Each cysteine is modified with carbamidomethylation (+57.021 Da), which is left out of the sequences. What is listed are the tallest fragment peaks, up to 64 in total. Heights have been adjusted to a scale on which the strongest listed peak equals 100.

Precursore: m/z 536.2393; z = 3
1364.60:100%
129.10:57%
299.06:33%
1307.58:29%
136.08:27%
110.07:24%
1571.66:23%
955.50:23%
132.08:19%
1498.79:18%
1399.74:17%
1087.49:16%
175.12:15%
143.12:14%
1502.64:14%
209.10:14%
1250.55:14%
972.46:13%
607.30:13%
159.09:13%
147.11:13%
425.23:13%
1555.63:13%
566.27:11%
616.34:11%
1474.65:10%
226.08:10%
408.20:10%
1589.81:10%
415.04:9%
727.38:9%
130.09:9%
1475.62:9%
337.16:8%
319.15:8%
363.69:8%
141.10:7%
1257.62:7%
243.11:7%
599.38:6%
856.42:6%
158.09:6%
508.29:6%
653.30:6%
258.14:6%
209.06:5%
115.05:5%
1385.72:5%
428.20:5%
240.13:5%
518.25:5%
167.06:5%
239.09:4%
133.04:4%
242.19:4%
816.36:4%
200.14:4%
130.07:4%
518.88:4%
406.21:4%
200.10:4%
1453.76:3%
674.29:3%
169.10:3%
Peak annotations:
y1 +R	175.12
y5	566.27
y6 +S	653.30
y7 +Y	816.36
y8 +R	972.46
y9 +D	1087.49
y10 +Y	1250.55
y11 +G	1307.58
y12 +G	1364.60
b2 +NQ	243.11
y1-NH3	158.09
y12-NH3²⁺	674.29
y13-H2O	1474.65
y13-NH3	1475.62
b2-NH3	226.08
imm Y	136.08
Putative peptide: NQGGYDRYSGGNYR
Chance of being right: 99%
Not ruled out: -
Mods: none
Chemical formula: C67H95N23O24
Share of listed intensity explained: 35%
Bonds covered: 9 of 13
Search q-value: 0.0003
Protein: RNA-binding protein 3 (RBM3, P98179)
Organism: Homo sapiens
Measured neutral mass: 1605.696 Da
Order not fixed by the main ion series: N1-Q2, G10-Y13

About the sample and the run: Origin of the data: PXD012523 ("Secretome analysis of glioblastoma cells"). Species: Homo sapiens. Recorded for this sample: strain: LN308 glioblastoma cell line; material: conditioned medium (secretome); medium: serum-free DMEM; extract: ethanol-precipitated proteins, tryptic digest. The digestion used trypsin. These spectra were measured on Q Exactive.